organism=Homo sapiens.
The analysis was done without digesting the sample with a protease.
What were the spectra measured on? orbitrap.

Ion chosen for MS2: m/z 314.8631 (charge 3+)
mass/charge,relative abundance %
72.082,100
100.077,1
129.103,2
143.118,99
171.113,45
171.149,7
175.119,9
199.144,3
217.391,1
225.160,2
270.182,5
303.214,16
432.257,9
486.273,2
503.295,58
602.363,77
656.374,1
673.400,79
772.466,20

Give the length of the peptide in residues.
Residues: 9.

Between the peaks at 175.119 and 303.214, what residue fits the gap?
They sit 128.095 apart, and that matches lysine (K) (residue mass 128.095).

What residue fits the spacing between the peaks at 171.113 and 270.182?
Observed difference: 99.069. Matching residue: valine (V). Residue mass: 99.068.

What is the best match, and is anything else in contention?
AVVAVAEKR
Probability: 99%

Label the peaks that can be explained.
175.119 is y1 +R | 303.214 is y2 +K | 432.257 is y3 +E | 503.295 is y4 +A | 602.363 is y5 +V | 673.400 is y6 +A | 772.466 is y7 +V | 171.113 is b2 +AV | 270.182 is b3 +V | 486.273 is y4-NH3 | 656.374 is y6-NH3 | 143.118 is a2 | 171.149 is VV-CO internal | 199.144 is VV internal | 72.082 is immonium V

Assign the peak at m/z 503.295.
The signal at m/z 503.295 is annotated y4: the last 4 residues (AEKR), charge 1+.

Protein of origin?
Selenoprotein H (SELENOH, Q8IZQ5), residues 13 to 21.

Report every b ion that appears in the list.
b2 and b3.